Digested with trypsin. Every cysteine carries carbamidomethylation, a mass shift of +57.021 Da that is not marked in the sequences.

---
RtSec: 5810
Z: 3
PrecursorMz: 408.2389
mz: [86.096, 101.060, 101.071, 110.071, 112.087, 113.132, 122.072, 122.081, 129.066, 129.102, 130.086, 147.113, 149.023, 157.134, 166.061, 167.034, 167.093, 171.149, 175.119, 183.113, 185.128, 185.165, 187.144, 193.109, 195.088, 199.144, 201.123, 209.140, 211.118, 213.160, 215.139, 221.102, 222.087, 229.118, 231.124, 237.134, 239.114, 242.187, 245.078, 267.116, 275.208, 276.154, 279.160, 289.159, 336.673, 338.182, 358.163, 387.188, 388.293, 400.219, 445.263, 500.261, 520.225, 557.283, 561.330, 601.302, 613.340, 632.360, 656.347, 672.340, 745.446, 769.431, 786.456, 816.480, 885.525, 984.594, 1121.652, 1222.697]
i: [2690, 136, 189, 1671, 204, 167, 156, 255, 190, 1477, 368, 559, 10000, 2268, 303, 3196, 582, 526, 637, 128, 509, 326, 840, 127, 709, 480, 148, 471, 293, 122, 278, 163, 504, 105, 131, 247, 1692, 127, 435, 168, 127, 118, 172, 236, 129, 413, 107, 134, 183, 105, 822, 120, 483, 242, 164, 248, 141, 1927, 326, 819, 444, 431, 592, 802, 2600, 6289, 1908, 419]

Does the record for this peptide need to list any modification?
Negative.

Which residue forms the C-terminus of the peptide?
Arginine (R).

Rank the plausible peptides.
- THVVLVENRR (confidence 0.99)

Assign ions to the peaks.
175.119 y1+; 445.263 y3+; 786.456 y6+; 885.525 y7+; 984.594 y8+; 1121.652 y9+; 561.330 y9++; 239.114 b2+; 338.182 b3+; 557.283 y4-NH3+; 656.347 y5-NH3+; 769.431 y6-NH3+; 221.102 b2-H2O+; 211.118 a2+; 1222.697 parent+; 86.096 imm. L/I; 110.071 imm. H; 112.087 imm. R-NH3

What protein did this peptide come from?
tRNA-2-methylthio-N(6)-dimethylallyladenosine synthase (miaB, P56131, Helicobacter pylori), residues 376 to 385.

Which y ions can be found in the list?
y1, y3, y6, y7, y8 and y9.

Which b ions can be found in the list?
b2 and b3.

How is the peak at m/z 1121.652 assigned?
The ion y9+ accounts for m/z 1121.652: the last 9 residues (HVVLVENRR), charge 1+.